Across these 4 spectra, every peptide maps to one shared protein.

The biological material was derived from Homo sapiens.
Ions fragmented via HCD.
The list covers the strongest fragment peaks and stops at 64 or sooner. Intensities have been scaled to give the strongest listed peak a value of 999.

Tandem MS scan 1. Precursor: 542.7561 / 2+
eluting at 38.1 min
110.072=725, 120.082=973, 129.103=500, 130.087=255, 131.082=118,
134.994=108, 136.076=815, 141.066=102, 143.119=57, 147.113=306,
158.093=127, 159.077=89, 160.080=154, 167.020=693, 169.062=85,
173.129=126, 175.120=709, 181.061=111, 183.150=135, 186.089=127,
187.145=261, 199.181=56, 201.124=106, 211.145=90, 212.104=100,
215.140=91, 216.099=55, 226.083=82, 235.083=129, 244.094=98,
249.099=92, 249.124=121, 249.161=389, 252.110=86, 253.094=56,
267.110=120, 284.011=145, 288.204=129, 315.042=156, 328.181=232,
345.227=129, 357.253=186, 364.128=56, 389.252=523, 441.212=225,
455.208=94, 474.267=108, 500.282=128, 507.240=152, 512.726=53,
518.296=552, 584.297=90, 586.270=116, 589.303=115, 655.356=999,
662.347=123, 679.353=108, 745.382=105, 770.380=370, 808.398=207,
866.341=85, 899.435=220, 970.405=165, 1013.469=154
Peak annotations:
175.120  y1
288.204  y2
389.252  y3
518.296  y4
655.356  y5
328.181  y5^2
770.380  y6
899.435  y7
1013.469  y8
507.240  y8^2
186.089  b2
500.282  y4-18
441.212  y7-18^2
169.062  b2-17
158.093  a2
110.072  imm. H
Sequences that fit:
1. ANEDHETIR | near certain, 99%

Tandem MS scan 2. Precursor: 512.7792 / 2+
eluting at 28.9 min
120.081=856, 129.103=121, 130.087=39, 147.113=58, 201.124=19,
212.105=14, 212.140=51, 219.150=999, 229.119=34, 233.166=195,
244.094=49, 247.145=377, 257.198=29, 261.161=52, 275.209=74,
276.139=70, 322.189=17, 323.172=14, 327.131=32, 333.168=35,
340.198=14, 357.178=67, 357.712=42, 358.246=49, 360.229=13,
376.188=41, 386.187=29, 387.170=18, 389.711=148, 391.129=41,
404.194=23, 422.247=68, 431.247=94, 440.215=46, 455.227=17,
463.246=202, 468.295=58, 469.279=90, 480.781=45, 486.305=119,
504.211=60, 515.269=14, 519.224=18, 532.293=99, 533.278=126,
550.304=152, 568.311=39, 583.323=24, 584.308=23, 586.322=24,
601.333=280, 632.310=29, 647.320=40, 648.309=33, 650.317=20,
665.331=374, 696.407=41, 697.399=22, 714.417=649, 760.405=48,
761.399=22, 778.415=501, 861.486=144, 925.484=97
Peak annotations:
147.113  y1
275.209  y2
422.247  y3
550.304  y4
665.331  y5
333.168  y5^2
778.415  y6
389.711  y6^2
925.484  y7
463.246  y7^2
247.145  b2
360.229  b3
129.103  y1-18
130.087  y1-17
257.198  y2-18
358.246  y3-64
486.305  y4-64
532.293  y4-18
533.278  y4-17
601.333  y5-64
647.320  y5-18
648.309  y5-17
714.417  y6-64
760.405  y6-18
357.712  y6-64^2
861.486  y7-64
431.247  y7-64^2
219.150  a2
480.781  prec-64^2
201.124  internal-LD-28
229.119  internal-LD
233.166  internal-FL-28
244.094  internal-DQ
261.161  internal-FL
276.139  internal-M[Oxidation]K
357.178  internal-LDQ
376.188  internal-FLD
391.129  internal-DQM[Oxidation]
404.194  internal-QM[Oxidation]K
504.211  internal-LDQM[Oxidation]
519.224  internal-DQM[Oxidation]K
120.081  imm. F
Sequences that fit:
1. VFLDQM[Oxidation]KK | near certain, 99%

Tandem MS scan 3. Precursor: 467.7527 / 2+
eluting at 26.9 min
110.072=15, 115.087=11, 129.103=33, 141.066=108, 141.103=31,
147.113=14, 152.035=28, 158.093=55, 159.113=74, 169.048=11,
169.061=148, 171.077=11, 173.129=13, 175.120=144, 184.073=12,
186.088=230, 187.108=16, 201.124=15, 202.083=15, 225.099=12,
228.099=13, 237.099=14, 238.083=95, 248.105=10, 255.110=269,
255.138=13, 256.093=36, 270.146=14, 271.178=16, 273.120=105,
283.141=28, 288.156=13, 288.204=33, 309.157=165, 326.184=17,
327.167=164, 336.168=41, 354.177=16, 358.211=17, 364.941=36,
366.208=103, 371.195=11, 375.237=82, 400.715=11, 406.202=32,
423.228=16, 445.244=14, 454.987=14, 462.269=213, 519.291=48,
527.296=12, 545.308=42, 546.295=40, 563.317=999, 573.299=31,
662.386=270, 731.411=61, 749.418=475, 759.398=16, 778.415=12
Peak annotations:
175.120  y1
288.204  y2
375.237  y3
462.269  y4
563.317  y5
662.386  y6
749.418  y7
186.088  b2
273.120  b3
271.178  y2-17
358.211  y3-17
445.244  y4-17
545.308  y5-18
546.295  y5-17
731.411  y7-18
366.208  y7-18^2
423.228  y8-18^2
169.061  b2-17
255.110  b3-18
256.093  b3-17
354.177  b4-18
158.093  a2
159.113  internal-SV-28
173.129  internal-VT-28
184.073  internal-NS-18
187.108  internal-SV
201.124  internal-VT
202.083  internal-NS
270.146  internal-SVT-18
288.156  internal-SVT
Sequences that fit:
1. ANSVTSSLR | near certain, 99%

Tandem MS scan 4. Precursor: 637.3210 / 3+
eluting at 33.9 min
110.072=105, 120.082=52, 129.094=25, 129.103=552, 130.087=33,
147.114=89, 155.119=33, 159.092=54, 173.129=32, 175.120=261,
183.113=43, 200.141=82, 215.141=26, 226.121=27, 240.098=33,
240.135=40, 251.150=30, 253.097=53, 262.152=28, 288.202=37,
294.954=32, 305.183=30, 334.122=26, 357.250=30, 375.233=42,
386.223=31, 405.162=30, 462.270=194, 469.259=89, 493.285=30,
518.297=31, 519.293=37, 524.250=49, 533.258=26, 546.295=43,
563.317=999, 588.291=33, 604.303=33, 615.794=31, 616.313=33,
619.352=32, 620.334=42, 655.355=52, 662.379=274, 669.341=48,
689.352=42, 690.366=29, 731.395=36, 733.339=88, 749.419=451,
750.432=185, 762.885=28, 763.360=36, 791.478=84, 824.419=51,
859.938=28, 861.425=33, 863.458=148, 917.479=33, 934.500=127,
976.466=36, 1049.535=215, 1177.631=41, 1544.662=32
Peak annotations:
175.120  y1
288.202  y2
375.233  y3
462.270  y4
563.317  y5
662.379  y6
749.419  y7
863.458  y8
934.500  y9
1049.535  y10
1177.631  y11
689.352  y13^2
762.885  y14^2
200.141  b2
386.223  b3
533.258  b4
604.303  b5
733.339  b6
861.425  b7
976.466  b8
524.250  b9^2
546.295  y5-17
731.395  y7-18
917.479  y9-17
183.113  b2-17
469.259  b4-64
669.341  b6-64
615.794  b11-18^2
334.122  internal-WM[Oxidation]
405.162  internal-AWM[Oxidation]
159.092  imm. W
Sequences that fit:
1. KAWM[Oxidation]AEKDANSVTSSLR | near certain, 99%

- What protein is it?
  eIF5-mimic protein 1 (BZW2, Q9Y6E2).

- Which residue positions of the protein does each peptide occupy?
  ANEDHETIR (101-109), KAWMAEKDANSVTSSLR (192-208), ANSVTSSLR (200-208), VFLDQMKK (393-400).

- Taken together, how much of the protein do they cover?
  covered=34; length=419 residues; coverage=8%